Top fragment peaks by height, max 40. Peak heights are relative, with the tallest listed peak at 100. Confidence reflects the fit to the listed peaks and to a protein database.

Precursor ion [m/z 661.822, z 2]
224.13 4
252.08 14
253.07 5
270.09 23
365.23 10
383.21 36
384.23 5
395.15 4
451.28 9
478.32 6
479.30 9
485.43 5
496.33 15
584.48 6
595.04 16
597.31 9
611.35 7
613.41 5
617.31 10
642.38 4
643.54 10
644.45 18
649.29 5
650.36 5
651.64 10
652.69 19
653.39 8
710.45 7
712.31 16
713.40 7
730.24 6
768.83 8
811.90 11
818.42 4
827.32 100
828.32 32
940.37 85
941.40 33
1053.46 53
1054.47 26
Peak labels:
  395.15 y(3)+
  597.31 y(5)+
  712.31 y(6)+
  827.32 y(7)+
  940.37 y(8)+
  1053.46 y(9)+
  584.48 y(10)++
  270.09 b(2)+
  383.21 b(3)+
  496.33 b(4)+
  611.35 b(5)+
  252.08 b(2)-H2O+
  365.23 b(3)-H2O+
  478.32 b(4)-H2O+
  479.30 b(4)-NH3+
  652.69 prec-H2O++
  384.23 b(3)+ 13C
  713.40 y(6)+ 13C
  828.32 y(7)+ 13C
  941.40 y(8)+ 13C
  1054.47 y(9)+ 13C
Possible peptides:
  (ac)-INLLDDSDFTK - 50%
  other - 50%
Precursor neutral mass: 1321.629 Da

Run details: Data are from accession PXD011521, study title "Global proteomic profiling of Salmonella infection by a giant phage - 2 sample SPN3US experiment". Digestion: trypsin. Recorded on LTQ Orbitrap Velos. Low-resolution MS/MS; allow 0.5 m/z on fragment masses.